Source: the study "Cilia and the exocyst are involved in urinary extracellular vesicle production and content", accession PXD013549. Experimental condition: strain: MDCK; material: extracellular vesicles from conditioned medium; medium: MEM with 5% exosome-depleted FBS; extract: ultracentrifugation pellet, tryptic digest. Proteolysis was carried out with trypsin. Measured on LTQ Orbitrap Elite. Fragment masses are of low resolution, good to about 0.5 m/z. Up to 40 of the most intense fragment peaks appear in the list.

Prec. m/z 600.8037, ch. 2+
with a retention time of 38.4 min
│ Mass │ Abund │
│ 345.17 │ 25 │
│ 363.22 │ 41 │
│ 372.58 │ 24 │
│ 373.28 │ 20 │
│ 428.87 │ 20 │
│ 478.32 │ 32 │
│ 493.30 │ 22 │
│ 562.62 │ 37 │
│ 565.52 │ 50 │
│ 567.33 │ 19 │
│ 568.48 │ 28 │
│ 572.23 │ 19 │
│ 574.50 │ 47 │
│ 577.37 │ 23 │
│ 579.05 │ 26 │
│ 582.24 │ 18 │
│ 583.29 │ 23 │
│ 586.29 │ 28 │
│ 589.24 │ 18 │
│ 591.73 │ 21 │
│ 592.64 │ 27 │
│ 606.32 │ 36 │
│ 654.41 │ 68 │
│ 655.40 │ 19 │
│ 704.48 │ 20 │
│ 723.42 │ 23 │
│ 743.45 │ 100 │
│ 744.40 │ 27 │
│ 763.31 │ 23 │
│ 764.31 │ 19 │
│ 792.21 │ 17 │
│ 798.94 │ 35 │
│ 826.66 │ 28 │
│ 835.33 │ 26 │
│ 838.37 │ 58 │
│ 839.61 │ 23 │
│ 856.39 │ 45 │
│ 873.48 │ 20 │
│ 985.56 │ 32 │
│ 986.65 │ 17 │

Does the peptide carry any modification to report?
No, none to report.

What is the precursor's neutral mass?
The calculation (m/z − 1.00728) × 2 returns 1199.593 Da.

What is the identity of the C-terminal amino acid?
Residue: arginine (R).

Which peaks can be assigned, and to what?
b3 345.17
y3 363.22
y7++ 428.87
y4 478.32
y8++ 493.30
a5 567.33
b5-H2O 577.37
prec-H2O++ 591.73
y5 606.32
b6 723.42
y6 743.45
y6 isotope 744.40
b7 838.37
y7 856.39
y8 985.56
y8 isotope 986.65

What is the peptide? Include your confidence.
SQELHKDTSR
Confidence: 0.99

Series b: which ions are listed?
b3, b6 and b7.

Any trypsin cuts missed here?
Missed cleavages: 1; C-terminal to K6.

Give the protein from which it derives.
Folate receptor-like domain-containing protein (LOC476816, A0A8C0MV58), residues 73 to 82; the same sequence is also encoded elsewhere (other genes: 6).